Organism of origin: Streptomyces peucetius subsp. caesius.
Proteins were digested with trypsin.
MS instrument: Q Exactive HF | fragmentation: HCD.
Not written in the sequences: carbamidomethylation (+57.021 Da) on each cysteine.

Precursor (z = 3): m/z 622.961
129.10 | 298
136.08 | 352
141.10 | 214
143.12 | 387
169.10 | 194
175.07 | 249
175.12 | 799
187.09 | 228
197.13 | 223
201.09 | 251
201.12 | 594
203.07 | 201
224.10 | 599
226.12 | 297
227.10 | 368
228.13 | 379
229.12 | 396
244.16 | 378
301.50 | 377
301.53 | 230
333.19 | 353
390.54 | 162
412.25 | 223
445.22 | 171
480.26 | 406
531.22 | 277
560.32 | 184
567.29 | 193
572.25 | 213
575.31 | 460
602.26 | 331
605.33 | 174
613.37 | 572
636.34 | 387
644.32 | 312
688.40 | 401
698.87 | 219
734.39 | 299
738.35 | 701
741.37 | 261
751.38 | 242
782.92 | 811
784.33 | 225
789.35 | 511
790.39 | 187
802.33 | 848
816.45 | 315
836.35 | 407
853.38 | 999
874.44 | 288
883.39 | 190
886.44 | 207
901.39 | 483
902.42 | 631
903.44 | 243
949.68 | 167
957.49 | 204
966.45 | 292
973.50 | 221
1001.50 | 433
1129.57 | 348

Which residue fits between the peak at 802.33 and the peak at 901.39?
The interval measures 99.06 and matches valine (V), residue mass 99.07.

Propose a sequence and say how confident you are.
ETHYAEAVIDNGSFGTR (confident)

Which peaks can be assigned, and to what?
853.38 y8 | 802.33 b7 | 175.12 y1 | 738.35 y7 | 901.39 b8 | 836.35 y8-NH3 | 480.26 y4 | 333.19 y3 | 136.08 Y immonium | 602.26 b5 | 966.45 y9 | 531.22 b4 | 741.37 y14-H2O^2+ | 784.33 b7-H2O | 567.29 y5 | 883.39 b8-H2O

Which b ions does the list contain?
b4, b5, b7 and b8.

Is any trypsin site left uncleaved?
Zero missed sites.